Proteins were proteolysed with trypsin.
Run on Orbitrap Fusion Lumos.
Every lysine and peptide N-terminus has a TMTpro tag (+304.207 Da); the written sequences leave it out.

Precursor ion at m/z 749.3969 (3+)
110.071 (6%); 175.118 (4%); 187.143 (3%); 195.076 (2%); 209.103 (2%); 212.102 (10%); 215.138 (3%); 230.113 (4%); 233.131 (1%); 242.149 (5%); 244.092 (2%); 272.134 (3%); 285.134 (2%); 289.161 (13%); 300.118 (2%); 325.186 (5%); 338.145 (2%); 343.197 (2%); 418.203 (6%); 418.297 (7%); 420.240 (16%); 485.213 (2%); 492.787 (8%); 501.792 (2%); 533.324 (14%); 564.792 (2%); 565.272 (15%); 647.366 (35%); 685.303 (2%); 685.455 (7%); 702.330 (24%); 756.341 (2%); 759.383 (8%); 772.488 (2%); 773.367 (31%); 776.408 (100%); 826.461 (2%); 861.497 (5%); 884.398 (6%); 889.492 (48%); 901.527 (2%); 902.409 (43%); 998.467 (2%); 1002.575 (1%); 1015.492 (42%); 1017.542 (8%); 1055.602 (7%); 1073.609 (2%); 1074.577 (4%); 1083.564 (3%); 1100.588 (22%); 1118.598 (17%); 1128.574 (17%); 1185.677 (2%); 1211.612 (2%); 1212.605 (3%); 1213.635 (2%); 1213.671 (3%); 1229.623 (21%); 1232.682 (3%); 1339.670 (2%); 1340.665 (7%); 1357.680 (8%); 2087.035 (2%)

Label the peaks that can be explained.
776.408 is b4; 889.492 is b5; 902.409 is y7; 1015.492 is y8; 647.366 is b3; 773.367 is y6; 702.330 is y5; 1100.588 is b7-H2O; 1229.623 is y10; 1118.598 is b7; 1128.574 is y9; 420.240 is b1; 565.272 is y4; 533.324 is b2; 289.161 is y2; 212.102 is internal-QT-H2O; 1357.680 is y11; 1017.542 is b6; 759.383 is b4-NH3; 1340.665 is y11-NH3; 110.071 is imm(H); 884.398 is y7-H2O; 418.203 is y3; 242.149 is internal-LQ; 325.186 is internal-LQT-H2O; 861.497 is a5; 230.113 is internal-QT; 175.118 is y1; 215.138 is internal-TL; 1213.671 is b8-H2O; 187.143 is internal-TL-CO; 272.134 is y2-NH3; 1212.605 is y10-NH3; 244.092 is internal-NE; 685.303 is y5-NH3; 209.103 is internal-AH; 998.467 is y8-NH3; 285.134 is internal-HF; 338.145 is internal-EAH; 343.197 is internal-LQT; 756.341 is y6-NH3; 564.792 is y9^2+; 485.213 is internal-EAHF; 1211.612 is y10-H2O; 1339.670 is y11-H2O

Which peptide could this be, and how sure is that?
DLNELQTLIEAHFENR
Est. probability: 99%

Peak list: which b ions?
b1, b2, b3, b4, b5, b6 and b7.

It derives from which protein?
Troponin T, cardiac muscle (Tnnt2, P50752), residues 111 to 126.

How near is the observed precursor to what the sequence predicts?
The deviation from the calculated m/z of 749.3961 is +1.1 ppm.